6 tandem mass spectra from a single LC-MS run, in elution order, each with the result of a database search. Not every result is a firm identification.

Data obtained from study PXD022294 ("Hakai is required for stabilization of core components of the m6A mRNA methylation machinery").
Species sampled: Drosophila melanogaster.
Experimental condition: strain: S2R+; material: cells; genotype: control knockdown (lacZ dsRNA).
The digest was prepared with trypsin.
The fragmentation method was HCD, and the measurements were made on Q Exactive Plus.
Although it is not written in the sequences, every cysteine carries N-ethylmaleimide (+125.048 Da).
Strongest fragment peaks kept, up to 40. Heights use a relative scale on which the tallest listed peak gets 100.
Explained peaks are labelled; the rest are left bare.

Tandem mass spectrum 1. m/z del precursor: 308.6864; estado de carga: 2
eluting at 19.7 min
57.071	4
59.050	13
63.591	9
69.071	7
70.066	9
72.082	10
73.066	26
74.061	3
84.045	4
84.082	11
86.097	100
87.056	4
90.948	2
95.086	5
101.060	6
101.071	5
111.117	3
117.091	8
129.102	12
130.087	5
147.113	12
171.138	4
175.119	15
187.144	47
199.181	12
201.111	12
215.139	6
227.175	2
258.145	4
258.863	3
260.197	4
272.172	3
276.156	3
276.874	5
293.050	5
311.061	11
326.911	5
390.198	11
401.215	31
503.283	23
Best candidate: no peptide assigned

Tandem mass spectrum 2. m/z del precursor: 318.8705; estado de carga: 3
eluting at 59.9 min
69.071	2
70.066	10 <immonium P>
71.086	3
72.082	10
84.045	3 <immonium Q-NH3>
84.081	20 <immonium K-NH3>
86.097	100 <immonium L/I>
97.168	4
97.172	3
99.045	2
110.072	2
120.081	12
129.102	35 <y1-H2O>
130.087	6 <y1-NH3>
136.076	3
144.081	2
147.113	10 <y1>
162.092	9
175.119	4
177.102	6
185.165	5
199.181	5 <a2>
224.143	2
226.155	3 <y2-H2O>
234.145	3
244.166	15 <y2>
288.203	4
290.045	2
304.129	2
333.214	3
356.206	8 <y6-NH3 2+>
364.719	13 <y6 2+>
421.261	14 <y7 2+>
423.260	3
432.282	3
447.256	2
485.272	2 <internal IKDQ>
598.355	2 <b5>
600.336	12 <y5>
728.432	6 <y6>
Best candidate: LIKDQLPK (0.98)
Modified residues: none

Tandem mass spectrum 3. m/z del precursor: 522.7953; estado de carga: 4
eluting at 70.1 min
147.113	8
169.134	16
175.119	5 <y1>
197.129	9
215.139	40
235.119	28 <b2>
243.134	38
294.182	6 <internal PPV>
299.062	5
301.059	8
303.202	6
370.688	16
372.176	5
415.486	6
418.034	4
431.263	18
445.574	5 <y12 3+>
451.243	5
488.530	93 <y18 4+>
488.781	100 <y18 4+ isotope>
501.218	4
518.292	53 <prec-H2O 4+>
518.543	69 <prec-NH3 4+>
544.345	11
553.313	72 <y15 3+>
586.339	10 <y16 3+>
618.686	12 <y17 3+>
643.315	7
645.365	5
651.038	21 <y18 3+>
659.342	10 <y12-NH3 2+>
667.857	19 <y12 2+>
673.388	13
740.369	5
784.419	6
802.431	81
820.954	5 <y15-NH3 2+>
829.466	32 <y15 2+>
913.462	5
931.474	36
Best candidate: HPPVPLLPSSGRPSRPHTR (0.80); or anything else (0.20)
Likely co-fragmented peptide: IEEEIGAGVK/2 at m/z 522.78, with 147.11 [y1], 243.13 [b2], 303.20 [y3], 372.18 [b3], 431.26 [y5], 501.22 [b4], 544.35 [y6], 673.39 [y7], 802.43 [y8], 931.47 [y9]

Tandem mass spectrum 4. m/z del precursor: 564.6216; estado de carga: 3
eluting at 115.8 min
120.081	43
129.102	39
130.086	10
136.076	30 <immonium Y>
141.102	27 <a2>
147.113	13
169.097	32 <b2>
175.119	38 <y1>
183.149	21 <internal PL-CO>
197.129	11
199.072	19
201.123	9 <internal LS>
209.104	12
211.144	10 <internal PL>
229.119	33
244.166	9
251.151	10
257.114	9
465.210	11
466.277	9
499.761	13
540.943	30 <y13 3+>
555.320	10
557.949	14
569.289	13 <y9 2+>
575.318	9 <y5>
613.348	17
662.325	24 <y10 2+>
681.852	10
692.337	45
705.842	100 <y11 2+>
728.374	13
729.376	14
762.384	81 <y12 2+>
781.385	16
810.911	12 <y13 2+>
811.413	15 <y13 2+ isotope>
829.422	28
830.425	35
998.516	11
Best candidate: APLSWYRQDESLAR (0.99)
Modified residues: none

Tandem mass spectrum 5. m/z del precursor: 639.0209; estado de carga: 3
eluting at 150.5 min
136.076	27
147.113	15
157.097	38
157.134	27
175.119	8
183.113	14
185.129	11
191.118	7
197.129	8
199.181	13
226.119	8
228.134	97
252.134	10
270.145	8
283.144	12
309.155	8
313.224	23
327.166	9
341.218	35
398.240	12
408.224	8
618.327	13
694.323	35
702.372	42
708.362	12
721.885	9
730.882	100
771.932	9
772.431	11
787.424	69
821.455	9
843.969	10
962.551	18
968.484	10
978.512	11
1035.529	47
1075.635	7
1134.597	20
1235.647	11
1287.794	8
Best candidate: no confident match

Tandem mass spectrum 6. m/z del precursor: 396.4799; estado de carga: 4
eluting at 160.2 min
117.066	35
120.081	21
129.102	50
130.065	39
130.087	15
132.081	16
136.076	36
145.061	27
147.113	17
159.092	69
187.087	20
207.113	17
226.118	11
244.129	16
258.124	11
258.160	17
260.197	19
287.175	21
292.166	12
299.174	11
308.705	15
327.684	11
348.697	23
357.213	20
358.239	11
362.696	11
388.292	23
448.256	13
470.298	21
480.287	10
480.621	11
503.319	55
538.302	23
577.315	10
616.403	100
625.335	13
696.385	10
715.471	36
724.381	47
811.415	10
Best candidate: no reliable match